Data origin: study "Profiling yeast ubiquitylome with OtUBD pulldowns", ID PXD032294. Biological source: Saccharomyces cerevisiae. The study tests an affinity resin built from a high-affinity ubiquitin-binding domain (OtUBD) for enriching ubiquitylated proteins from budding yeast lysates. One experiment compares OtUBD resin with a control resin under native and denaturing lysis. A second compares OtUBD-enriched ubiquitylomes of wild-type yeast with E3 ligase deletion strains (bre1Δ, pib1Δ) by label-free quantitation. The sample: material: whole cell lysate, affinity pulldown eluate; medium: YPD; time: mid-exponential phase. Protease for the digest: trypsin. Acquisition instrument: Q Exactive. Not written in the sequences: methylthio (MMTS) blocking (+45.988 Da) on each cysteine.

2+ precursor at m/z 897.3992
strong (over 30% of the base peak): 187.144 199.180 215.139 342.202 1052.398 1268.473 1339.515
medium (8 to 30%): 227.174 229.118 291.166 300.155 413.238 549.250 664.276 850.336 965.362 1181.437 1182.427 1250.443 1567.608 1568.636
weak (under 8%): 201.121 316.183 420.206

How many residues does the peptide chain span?
A total of 17 residues.

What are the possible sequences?
LLDLASESDGEDEEGSK
Confidence: near certain

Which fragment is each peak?
y3 at 291.166 | y4 at 420.206 | y5 at 549.250 | y6 at 664.276 | y8 at 850.336 | y9 at 965.362 | y10 at 1052.398 | y11 at 1181.437 | y12 at 1268.473 | y13 at 1339.515 | y15 at 1567.608 | b2 at 227.174 | b3 at 342.202 | y12-H2O at 1250.443 | a2 at 199.180 | internal LD-CO at 201.121 | internal LD at 229.118 | internal DLA at 300.155 | internal LDLA at 413.238

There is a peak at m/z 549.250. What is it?
m/z: 549.250 | Ion: y5 | Description: the last 5 residues (EEGSK), charge 1+

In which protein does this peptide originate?
ATP-dependent permease MDL1, mitochondrial (MDL1, P33310), residues 127 to 143.

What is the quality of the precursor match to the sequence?
Calculated m/z: 897.3998; error: -0.7 ppm.